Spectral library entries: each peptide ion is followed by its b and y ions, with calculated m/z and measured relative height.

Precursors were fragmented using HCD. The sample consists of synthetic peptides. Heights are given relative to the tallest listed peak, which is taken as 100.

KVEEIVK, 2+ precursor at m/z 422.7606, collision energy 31
[147.113, 100] y1; [228.171, 6] b2; [246.181, 35] y2; [357.213, 18] b3; [359.265, 22] y3;
[486.256, 9] b4; [488.308, 47] y4; [599.340, 5] b5; [617.350, 2] y5; [698.408, 16] b6

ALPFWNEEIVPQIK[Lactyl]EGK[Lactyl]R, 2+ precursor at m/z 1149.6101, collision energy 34
[175.119, 11] y1; [185.128, 2] b2; [282.181, 4] b3; [432.257, 11] y3; [761.415, 6] y5;
[874.499, 5] y6; [1099.611, 100] y8; [1198.679, 31] y9; [1311.763, 14] y10; [1440.806, 16] y11;
[1569.848, 10] y12; [1683.891, 10] y13; [1869.970, 4] y14

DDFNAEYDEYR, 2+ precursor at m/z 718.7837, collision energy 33
[175.119, 45] y1; [231.061, 34] b2; [338.182, 45] y2; [378.130, 12] b3; [467.225, 42] y3;
[492.173, 7] b4; [563.210, 21] b5; [582.252, 39] y4; [745.315, 90] y5; [874.358, 100] y6;
[945.395, 87] y7; [1059.438, 73] y8; [1206.506, 10] y9

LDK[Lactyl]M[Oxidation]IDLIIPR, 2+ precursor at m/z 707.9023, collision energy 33
[175.119, 24] y1; [229.118, 14] b2; [272.172, 100] y2; [385.256, 52] y3; [429.234, 47] b3;
[498.340, 20] y4; [576.270, 26] b4; [593.847, 9] y9(2+); [611.424, 50] y5; [689.354, 10] b5;
[726.451, 74] y6; [804.381, 13] b6; [839.535, 77] y7; [917.465, 10] b7; [986.570, 33] y8;
[1030.549, 2] b8; [1186.686, 9] y9; [1301.713, 3] y10

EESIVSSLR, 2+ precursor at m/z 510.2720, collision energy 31
[175.119, 22] y1; [259.092, 12] b2; [281.171, 1] y5(2+); [288.203, 6] y2; [346.124, 5] b3;
[375.235, 8] y3; [381.229, 1] y7(2+); [459.209, 1] b4; [462.267, 70] y4; [561.336, 100] y5;
[645.309, 1] b6; [674.420, 15] y6; [761.452, 52] y7; [890.494, 3] y8

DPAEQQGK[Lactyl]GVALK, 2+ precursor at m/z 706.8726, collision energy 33
[147.113, 97] y1; [213.087, 89] b2; [260.197, 37] y2; [284.124, 94] b3; [331.234, 64] y3;
[413.167, 86] b4; [430.302, 14] y4; [487.324, 67] y5; [492.225, 9] b9(2+); [541.225, 29] b5;
[649.359, 30] y12(2+); [669.284, 23] b6; [687.440, 13] y6; [744.461, 100] y7; [872.520, 52] y8;
[983.443, 10] b9; [1000.579, 78] y9; [1129.621, 77] y10; [1200.658, 58] y11

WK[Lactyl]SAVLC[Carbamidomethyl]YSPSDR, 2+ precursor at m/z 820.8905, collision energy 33
[175.119, 100] y1; [387.203, 80] b2; [474.231, 92] y4; [474.235, 92] b3; [545.272, 10] b4;
[561.263, 50] y5; [644.340, 8] b5; [724.326, 51] y6; [757.424, 9] b6

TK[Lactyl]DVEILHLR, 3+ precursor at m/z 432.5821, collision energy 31
[175.119, 79] y1; [209.103, 2] b3(2+); [213.135, 16] y3(2+); [269.677, 14] y4(2+); [288.203, 27] y2;
[302.171, 22] b2; [326.219, 9] y5(2+); [390.740, 27] y6(2+); [417.198, 20] b3; [425.262, 100] y3;
[440.274, 28] y7(2+); [497.788, 27] y8(2+); [504.772, 4] b8(2+); [516.266, 10] b4; [538.346, 76] y4;
[597.846, 18] y9(2+); [645.309, 9] b5; [651.430, 44] y5; [780.473, 53] y6; [879.541, 14] y7;
[994.568, 8] y8